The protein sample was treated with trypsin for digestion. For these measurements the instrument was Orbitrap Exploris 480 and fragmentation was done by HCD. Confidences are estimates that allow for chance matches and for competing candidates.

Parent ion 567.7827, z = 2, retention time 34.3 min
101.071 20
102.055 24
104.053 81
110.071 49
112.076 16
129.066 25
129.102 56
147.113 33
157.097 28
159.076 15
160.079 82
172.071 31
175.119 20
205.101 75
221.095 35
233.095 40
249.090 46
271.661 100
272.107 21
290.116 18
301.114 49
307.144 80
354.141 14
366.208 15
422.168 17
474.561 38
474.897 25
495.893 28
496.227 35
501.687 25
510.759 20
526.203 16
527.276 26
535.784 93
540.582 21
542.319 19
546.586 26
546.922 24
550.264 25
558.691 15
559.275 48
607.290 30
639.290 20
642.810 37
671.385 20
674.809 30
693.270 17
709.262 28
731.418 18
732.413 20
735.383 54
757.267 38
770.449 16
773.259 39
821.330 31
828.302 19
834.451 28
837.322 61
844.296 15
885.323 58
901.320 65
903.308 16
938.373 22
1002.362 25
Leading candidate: NGEVGKDLM[+15.9949]R
How sure: 0.99
Competing matches: nothing close
PTMs: oxidation on M9 | Calculated monoisotopic mass: 1133.5499 Da | Precursor mass error: +0.8 ppm | Bonds covered: 6 of 9 | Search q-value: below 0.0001 | Protein's organism: Bacteroides intestinalis | Stretches of unproven order: G5-K6, D7-M9
Identified fragments: imm E 102.055, imm M 104.053, b2 172.071, y1 175.119, b3 301.114, y9^2+ 510.759, p-CH4SO^2+ 535.784, y4 550.264, p-NH3^2+ 559.275, y6-CH4SO 671.385, y6 735.383, y7-CH4SO 770.449, y7 834.451
Likely co-fragmented peptide: MTGAGM[+15.9949]M[+15.9949]DC[+57.0215]K [z=2] - y1 147.113, b2 233.095, b3 290.116, y2 307.144, y3 422.168, y6 773.259, y7 844.296, y8 901.320, y9 1002.362